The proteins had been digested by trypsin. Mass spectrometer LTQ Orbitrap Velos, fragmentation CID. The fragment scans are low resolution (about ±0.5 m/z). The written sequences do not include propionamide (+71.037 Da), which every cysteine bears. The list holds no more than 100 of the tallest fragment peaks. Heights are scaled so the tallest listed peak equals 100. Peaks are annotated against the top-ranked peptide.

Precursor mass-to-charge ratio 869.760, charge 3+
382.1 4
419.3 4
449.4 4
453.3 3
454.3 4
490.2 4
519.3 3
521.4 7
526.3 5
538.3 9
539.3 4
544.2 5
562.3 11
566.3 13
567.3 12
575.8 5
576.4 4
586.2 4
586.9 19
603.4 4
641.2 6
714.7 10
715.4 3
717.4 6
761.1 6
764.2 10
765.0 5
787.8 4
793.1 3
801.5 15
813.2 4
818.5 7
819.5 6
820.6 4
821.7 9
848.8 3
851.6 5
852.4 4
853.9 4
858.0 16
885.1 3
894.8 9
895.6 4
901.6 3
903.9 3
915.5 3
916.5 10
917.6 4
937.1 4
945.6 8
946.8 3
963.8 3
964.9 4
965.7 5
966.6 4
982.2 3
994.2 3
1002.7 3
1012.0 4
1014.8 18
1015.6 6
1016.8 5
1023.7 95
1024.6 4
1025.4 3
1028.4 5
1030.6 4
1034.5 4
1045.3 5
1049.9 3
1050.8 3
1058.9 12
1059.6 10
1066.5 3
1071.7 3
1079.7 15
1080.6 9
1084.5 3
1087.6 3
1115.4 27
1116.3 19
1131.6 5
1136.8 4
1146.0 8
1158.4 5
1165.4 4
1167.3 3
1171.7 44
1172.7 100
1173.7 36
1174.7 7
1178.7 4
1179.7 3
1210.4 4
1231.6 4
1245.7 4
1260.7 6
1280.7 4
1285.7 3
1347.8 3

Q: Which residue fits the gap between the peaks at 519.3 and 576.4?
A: That is a gap of 57.1, so it matches glycine (G) (residue mass 57.0).

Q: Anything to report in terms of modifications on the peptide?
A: No, nothing to report.

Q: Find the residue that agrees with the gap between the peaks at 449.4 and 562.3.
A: The gap comes to 112.9. The residue that fits is leucine or isoleucine (L/I), residue mass 113.1.

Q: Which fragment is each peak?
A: 449.4 = b4; 519.3 = y5; 562.3 = b5; 566.3 = y11^2+; 576.4 = y6; 801.5 = y8; 901.6 = b8; 916.5 = y9; 917.6 = y9 13C; 1014.8 = y19-18^2+; 1023.7 = y19^2+; 1030.6 = y10; 1059.6 = a10; 1087.6 = b10; 1131.6 = y11; 1347.8 = b12

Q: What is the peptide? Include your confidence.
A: STEMIPIESVFIETNDPQGPFGAK
Chance of being right: 99%
Not ruled out: none

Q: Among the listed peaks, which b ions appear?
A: b4, b5, b8, b10 and b12.